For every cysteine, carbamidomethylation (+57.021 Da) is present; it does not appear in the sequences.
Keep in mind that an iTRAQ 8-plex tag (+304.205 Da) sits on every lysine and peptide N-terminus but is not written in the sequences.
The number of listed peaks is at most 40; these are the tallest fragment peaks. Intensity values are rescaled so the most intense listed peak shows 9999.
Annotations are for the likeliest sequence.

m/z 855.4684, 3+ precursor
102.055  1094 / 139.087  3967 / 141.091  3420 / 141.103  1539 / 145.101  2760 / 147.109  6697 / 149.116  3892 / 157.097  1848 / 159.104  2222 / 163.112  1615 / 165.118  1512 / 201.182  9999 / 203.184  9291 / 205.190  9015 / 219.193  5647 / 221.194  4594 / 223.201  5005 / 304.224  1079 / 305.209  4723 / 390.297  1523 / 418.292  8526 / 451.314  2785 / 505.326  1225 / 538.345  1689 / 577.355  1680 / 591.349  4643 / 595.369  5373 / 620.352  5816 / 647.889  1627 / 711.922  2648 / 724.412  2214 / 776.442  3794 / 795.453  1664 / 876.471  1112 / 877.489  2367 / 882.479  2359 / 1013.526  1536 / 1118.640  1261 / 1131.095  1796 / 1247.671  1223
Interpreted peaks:
- 451.31: y1 +K
- 538.35: y2 +S
- 595.37: y3 +G
- 724.41: y4 +E
- 795.45: y5 +A
- 882.48: y6 +S
- 1013.53: y7 +M
- 418.29: b1 +I
- 505.33: b2 +S
- 620.35: b3 +D
- 591.35: b5(2+) +KE
- 647.89: b6(2+) +L
- 711.92: b7(2+) +Q
- 776.44: b8(2+) +E
- 577.36: y3-18
- 876.47: b10-18(2+)
- 390.30: a1
- 102.06: imm E
- 305.21: cleaved tag
Rank 1: ISDKELQEMSAEGSK [99%]
Molecular formula: C88[13C]21H186N27[15N]3O37S
Theoretical neutral mass: 2563.3931 Da
Error: -3.8 ppm
Matched intensity: 41%
Bond coverage: 13 of 14
Organism: Capra hircus
Measured neutral mass: 2563.383 Da
Specificity: one end was not made by the enzyme

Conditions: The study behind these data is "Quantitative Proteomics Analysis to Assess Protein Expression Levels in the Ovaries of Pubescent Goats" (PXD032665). Derived from Capra hircus. Sample conditions: strain: Anhui white goat; material: ovary; itraq mix: prepubertal and pubertal ovaries. For digestion, trypsin was used. Instrument of acquisition: Q Exactive HF.